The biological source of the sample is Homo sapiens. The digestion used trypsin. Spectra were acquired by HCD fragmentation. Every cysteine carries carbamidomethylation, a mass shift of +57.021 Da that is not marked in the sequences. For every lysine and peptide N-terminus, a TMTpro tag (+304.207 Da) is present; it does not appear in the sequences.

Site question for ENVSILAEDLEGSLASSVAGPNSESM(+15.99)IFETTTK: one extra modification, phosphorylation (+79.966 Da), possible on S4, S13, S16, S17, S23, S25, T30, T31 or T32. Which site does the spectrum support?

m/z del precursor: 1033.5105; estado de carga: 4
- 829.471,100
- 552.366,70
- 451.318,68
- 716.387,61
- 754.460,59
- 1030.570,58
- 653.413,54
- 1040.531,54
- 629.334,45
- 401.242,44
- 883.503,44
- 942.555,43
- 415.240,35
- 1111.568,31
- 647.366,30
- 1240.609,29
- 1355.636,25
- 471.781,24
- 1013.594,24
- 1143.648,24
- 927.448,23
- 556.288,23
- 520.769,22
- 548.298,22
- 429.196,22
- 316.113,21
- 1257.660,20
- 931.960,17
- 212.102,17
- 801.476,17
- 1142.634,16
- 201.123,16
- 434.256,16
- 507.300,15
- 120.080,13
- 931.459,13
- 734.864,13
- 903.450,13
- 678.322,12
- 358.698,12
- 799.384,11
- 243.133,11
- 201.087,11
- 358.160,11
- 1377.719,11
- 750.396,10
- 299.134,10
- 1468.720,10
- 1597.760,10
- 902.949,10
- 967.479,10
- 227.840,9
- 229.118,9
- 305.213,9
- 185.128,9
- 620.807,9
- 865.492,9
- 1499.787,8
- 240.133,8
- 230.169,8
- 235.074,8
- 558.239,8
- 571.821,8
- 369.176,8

The ions b6 at 1040.531, b7 at 1111.568 and b8 at 1240.609 fit S4 and not S13. The ions b6 at 1040.531, b7 at 1111.568 and b8 at 1240.609 fit S4 and not S16. The modification must be on S4, not on S17, to fit b6 at 1040.531, b7 at 1111.568 and b8 at 1240.609. The modification is placed on S4, which gives ENVS(+79.97)ILAEDLEGSLASSVAGPNSESM(+15.99)IFETTTK.

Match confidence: almost certain
Annotation: 120.080 imm. F; 185.128 int LA; 201.087 int AE; 201.123 int SL; 212.102 int PN; 229.118 int DL; 235.074 int SM(+15.99); 243.133 int LE; 299.134 int PNS; 305.213 cleaved tag; 316.113 int AED; 358.160 int EDL; 429.196 int LAED; 434.256 b1; 451.318 y1; 548.298 b2; 552.366 y2; 647.366 b3; 653.413 y3; 716.387 b4-H3PO4; 754.460 y4; 829.471 b5-H3PO4; 865.492 y5-H2O; 883.503 y5; 902.949 y13(2+); 903.450 y13(2+) M+1; 927.448 b5; 931.459 y14(2+); 931.960 y14(2+) M+1; 942.555 b6-H3PO4; 1013.594 b7-H3PO4; 1030.570 y6; 1040.531 b6; 1111.568 b7; 1142.634 b8-H3PO4; 1143.648 y7; 1240.609 b8; 1257.660 b9-H3PO4; 1355.636 b9; 1377.719 y9; 1468.720 b10; 1499.787 b11-H3PO4; 1597.760 b11